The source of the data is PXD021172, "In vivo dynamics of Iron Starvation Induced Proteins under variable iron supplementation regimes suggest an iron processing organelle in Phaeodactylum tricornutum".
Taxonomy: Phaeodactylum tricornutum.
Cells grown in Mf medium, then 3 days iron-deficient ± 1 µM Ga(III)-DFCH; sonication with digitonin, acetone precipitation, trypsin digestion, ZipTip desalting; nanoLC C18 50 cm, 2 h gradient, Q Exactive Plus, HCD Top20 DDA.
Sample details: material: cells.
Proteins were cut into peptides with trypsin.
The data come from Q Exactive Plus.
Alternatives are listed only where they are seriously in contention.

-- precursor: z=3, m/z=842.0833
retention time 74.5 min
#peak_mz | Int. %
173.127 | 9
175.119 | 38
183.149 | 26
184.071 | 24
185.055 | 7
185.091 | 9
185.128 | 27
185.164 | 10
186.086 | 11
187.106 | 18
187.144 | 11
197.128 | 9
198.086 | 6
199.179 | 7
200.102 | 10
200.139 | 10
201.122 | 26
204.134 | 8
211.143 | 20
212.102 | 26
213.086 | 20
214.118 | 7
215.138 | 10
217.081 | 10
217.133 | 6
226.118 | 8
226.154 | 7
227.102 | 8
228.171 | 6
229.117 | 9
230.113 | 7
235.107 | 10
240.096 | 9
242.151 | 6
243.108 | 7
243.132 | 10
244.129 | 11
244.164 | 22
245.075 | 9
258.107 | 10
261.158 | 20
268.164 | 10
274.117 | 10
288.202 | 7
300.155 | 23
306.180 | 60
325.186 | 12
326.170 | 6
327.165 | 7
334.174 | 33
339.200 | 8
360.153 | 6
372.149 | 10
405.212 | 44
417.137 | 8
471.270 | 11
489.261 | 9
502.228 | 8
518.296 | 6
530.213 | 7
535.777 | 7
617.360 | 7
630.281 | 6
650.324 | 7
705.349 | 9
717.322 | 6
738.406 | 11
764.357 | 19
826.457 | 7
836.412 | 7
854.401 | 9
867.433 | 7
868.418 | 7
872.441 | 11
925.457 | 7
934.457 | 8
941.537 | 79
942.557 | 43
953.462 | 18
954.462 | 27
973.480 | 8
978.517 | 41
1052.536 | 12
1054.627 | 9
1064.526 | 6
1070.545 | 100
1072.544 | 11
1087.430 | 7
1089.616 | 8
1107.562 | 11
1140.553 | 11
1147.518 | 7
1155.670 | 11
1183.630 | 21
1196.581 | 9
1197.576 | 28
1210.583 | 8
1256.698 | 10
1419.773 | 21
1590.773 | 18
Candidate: [Carbamidomethyl]-IYALMDAVDEYIPTPERDVEK
Reliability: very low, 35%
Next best: another sequence or form (medium, 65%)
Ions assigned: 306.180 = a2, 334.174 = b2, 405.212 = b3, 518.296 = b4, 535.777 = y9²⁺, 764.357 = b6, 836.412 = precursor-NH3³⁺, 872.441 = y7, 934.457 = b8, 973.480 = y8, 1052.536 = y9-H2O, 1070.545 = y9, 1183.630 = y10, 1590.773 = y13